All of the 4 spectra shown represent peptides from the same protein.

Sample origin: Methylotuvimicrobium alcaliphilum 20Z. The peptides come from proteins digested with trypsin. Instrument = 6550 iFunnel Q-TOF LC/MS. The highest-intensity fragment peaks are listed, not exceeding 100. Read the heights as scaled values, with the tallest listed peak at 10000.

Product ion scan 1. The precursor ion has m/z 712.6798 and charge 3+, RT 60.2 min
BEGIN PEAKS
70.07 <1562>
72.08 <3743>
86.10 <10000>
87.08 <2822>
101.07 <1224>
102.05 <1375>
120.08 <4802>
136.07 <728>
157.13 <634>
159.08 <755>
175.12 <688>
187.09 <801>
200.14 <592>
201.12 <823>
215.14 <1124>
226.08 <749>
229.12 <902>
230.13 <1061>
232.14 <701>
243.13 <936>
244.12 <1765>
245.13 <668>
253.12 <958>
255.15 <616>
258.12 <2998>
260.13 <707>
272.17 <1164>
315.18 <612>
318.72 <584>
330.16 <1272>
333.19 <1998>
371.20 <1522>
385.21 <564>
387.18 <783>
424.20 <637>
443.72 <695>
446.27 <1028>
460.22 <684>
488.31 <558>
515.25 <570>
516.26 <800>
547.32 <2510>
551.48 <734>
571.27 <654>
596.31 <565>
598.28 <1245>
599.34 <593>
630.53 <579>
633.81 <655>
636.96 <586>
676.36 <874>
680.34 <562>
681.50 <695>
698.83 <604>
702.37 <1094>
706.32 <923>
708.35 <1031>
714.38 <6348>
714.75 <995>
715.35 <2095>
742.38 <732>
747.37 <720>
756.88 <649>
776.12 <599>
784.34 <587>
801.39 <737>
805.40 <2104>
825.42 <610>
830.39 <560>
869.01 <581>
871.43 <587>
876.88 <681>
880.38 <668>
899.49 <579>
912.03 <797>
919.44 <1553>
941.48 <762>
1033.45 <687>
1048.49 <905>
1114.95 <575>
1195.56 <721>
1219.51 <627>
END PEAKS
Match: AWIELEQAFENEETITGR, probability 0.99
Fragment ions:
ion	m/z
y1	175.12
y2	232.14
y3	333.19
y4	446.27
y5	547.32
y6	676.36
y7	805.40
y8	919.44
y8²⁺	460.22
y9	1048.49
y10	1195.56
y10²⁺	598.28
y11²⁺	633.81
b2	258.12
b3	371.20
b6	742.38
b8	941.48
y3-H2O	315.18
a2	230.13
a6	714.38
imm. L/I	86.10
imm. Q	101.07
imm. E	102.05
imm. F	120.08

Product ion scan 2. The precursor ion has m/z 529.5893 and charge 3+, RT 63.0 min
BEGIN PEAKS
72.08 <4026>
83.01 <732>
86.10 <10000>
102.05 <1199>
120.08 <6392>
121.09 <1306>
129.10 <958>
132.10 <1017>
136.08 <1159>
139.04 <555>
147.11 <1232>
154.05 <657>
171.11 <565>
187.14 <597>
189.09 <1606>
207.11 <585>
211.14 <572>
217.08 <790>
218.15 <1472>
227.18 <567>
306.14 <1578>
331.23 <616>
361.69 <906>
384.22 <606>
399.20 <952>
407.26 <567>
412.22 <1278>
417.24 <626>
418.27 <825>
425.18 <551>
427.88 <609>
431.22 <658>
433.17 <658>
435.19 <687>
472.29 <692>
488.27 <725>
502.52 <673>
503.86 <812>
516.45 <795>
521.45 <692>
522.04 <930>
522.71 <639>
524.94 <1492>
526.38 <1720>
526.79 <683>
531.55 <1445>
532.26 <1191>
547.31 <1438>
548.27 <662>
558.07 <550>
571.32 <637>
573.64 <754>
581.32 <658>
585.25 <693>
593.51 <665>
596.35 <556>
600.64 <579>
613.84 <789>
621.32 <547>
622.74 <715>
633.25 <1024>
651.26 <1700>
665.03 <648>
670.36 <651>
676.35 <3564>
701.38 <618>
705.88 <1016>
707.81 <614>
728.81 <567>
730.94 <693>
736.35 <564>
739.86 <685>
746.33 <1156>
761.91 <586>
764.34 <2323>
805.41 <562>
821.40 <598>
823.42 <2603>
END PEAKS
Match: SESFAELFEESLAK, probability 0.99
Fragment ions:
ion	m/z
y1	147.11
y2	218.15
y3	331.23
y4	418.27
y5	547.31
y6	676.35
y7	823.42
y7²⁺	412.22
b2	217.08
b6	651.26
b7	764.34
y1-H2O	129.10
y7-H2O	805.41
b4-H2O	433.17
b6-H2O	633.25
b7-H2O	746.33
a2	189.09
a7	736.35
internal SFA	306.14
internal ESFA	435.19
imm. L/I	86.10
imm. E	102.05
imm. F	120.08
imm. F M+1	121.09

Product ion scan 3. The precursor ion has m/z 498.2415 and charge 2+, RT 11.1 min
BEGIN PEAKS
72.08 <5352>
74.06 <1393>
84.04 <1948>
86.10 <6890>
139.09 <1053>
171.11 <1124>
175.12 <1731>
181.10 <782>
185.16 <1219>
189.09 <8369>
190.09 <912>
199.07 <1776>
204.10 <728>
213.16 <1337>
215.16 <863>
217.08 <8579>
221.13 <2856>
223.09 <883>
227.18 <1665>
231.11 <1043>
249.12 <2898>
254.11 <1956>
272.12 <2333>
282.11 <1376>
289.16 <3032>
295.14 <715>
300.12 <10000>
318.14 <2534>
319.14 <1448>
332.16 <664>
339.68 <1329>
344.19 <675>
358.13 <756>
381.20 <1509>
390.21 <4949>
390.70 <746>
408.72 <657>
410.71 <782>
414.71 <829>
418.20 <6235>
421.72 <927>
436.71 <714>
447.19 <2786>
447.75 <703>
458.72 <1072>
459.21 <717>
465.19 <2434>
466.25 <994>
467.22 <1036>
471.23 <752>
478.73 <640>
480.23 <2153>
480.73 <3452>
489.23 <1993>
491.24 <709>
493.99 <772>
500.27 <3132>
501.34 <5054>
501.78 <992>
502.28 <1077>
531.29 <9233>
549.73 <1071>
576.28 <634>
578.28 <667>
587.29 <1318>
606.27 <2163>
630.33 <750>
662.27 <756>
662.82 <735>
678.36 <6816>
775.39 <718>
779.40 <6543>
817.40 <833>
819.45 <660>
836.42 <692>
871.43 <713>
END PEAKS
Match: DTTFLENR, probability 0.99
Fragment ions:
ion	m/z
y1	175.12
y2	289.16
y3	418.20
y4	531.29
y5	678.36
y5²⁺	339.68
y6	779.40
y6²⁺	390.21
b2	217.08
b4	465.19
b5	578.28
y6-H2O²⁺	381.20
b2-H2O	199.07
b3-H2O	300.12
b4-H2O	447.19
a2	189.09
parent-H2O²⁺	489.23
internal TF-CO	221.13
internal TF-H2O	231.11
internal TF	249.12
imm. T	74.06
imm. E-H2O	84.04
imm. L/I	86.10

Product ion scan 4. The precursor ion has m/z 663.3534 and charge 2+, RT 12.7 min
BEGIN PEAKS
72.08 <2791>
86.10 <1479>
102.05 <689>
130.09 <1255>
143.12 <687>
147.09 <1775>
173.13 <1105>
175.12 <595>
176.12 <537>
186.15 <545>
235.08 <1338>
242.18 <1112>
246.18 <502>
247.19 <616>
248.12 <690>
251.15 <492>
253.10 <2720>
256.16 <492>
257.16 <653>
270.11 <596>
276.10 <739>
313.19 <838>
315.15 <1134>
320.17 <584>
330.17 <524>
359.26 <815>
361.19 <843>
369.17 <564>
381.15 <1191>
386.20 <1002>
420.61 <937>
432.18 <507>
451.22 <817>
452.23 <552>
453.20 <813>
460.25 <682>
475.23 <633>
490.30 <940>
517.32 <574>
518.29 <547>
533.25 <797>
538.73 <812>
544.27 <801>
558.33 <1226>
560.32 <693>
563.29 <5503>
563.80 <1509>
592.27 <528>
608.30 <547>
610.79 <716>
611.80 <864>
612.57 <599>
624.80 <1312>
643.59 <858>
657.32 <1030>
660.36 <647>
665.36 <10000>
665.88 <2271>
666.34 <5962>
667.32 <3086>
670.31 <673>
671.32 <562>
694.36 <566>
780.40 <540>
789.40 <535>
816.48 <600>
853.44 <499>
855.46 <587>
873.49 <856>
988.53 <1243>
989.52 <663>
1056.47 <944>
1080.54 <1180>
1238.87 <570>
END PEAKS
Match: SLHDGAEVTGIVK, probability 0.99
Fragment ions:
ion	m/z
y2	246.18
y3	359.26
y5	517.32
y8	816.48
y9	873.49
y10	988.53
y11²⁺	563.29
b4	453.20
b11	1080.54
b3-H2O	320.17
a2	173.13
internal EVT	330.17
imm. V	72.08
imm. L/I	86.10
imm. E	102.05

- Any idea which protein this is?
  30S ribosomal protein S1 (rpsA, G4SWF8).

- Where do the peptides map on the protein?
  SESFAELFEESLAK (2-15), AWIELEQAFENEETITGR (94-111), DTTFLENR (143-150), SLHDGAEVTGIVK (188-200).

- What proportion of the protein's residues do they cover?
  The protein has 553 residues and they cover 53 of them (10%).